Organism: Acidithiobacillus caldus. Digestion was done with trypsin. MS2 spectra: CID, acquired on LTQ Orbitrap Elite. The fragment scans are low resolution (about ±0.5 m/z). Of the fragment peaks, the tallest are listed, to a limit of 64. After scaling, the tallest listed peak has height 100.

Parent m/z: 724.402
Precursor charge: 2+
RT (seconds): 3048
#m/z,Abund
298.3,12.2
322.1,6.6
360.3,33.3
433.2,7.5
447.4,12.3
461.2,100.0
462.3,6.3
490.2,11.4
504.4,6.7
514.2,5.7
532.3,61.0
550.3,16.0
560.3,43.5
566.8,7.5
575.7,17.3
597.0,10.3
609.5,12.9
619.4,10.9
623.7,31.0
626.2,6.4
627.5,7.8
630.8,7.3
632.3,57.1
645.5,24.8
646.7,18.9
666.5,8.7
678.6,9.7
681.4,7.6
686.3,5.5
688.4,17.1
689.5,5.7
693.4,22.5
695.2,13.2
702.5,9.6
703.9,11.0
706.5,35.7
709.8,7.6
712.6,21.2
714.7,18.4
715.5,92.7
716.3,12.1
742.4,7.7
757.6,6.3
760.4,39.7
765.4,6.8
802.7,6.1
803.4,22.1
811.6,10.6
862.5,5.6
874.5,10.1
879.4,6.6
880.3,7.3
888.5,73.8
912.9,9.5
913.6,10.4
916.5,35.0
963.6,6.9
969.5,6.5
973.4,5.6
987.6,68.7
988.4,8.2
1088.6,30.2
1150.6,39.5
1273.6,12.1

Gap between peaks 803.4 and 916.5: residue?
Taking the difference yields 113.1, in agreement with leucine or isoleucine (L/I), residue mass 113.1.

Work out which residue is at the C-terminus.
R, arginine.

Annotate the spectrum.
298.3: b(3); 360.3: y(3); 433.2: a(4); 461.2: y(4) or b(4); 514.2: y(5)-H2O; 532.3: y(5); 560.3: b(5); 566.8: y(10)-H2O(2+); 632.3: y(11)(2+); 645.5: y(6); 688.4: b(6); 689.5: b(6) iso1; 715.5: prec-H2O(2+); 742.4: y(7)-H2O; 760.4: y(7); 803.4: b(7); 888.5: y(8); 916.5: b(8); 987.6: y(9); 988.4: y(9) iso1; 1088.6: b(10); 1150.6: y(10); 1273.6: b(12)

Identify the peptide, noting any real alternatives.
AIIYVQDLATGQR
Assignment confidence: 0.99
Other possibilities: none

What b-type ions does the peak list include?
b3, b5, b6, b7, b8, b10 and b12.

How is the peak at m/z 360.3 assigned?
Peak m/z 360.3 -> y(3): the last 3 residues (GQR), charge 1+.

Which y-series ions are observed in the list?
y3, y5, y6, y7, y8, y9, y10 and y11.